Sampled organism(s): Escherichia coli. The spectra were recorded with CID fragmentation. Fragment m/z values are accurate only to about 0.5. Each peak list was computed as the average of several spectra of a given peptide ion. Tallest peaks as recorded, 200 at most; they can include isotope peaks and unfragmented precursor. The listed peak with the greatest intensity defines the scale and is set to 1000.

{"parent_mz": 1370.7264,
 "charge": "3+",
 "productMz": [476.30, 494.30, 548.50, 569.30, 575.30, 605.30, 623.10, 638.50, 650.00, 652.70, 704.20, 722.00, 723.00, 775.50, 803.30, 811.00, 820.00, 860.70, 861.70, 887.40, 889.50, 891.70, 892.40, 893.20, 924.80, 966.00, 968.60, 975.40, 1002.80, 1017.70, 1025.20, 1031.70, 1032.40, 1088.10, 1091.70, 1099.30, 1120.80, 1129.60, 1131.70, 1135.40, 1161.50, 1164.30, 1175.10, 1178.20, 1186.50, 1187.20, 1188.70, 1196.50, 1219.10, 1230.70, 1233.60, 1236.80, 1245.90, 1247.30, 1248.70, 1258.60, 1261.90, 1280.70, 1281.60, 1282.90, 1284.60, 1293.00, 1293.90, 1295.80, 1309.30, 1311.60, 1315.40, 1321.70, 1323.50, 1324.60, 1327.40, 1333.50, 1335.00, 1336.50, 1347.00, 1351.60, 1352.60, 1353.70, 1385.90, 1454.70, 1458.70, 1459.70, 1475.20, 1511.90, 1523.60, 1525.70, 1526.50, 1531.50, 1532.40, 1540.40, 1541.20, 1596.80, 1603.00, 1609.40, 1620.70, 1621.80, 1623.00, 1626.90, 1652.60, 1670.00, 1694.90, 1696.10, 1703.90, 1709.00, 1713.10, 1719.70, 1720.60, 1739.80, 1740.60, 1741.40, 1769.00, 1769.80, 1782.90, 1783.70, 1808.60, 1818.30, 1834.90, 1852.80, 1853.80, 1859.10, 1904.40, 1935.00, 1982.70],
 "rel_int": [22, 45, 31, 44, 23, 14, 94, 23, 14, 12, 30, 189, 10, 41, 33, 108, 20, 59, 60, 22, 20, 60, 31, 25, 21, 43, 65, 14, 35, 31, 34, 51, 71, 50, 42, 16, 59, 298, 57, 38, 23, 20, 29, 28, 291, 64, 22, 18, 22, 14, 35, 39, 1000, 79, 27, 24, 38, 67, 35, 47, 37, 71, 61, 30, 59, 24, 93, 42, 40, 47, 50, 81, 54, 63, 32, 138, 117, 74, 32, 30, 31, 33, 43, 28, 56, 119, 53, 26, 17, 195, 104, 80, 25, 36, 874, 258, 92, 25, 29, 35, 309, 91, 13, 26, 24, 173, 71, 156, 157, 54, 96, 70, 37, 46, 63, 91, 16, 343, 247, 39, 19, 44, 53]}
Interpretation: Q[Gln->pyro-Glu]PGEVEVPVIGGHSGVTILPLLSQVPGVSFTEQEVADLTK (99%)
PTMs: cyclisation to pyroglutamate on Q1
Calculated mass: 4109.1572 Da
Backbone bonds with an ion: 12 of 39
Protein: Malate dehydrogenase (mdh, P61889)
Organism: Escherichia coli
Ions assigned: 623.10 b6; 704.20 b7-18; 811.00 y15(2+); 1032.40 y9; 1129.60 y21(2+); 1186.50 y22(2+); 1245.90 b25(2+); 1333.50 y25-18(2+) or y39(3+); 1351.60 b14-18; 1352.60 b14-18 iso1; 1523.60 y14; 1525.70 b16; 1526.50 b16 iso1; 1540.40 y30(2+); 1596.80 y31(2+); 1620.70 y15; 1621.80 y15 iso1; 1694.90 y33(2+); 1719.70 y16; 1720.60 y16 iso1; 1739.80 b18; 1818.30 b36(2+); 1852.80 b19; 1853.80 b19 iso1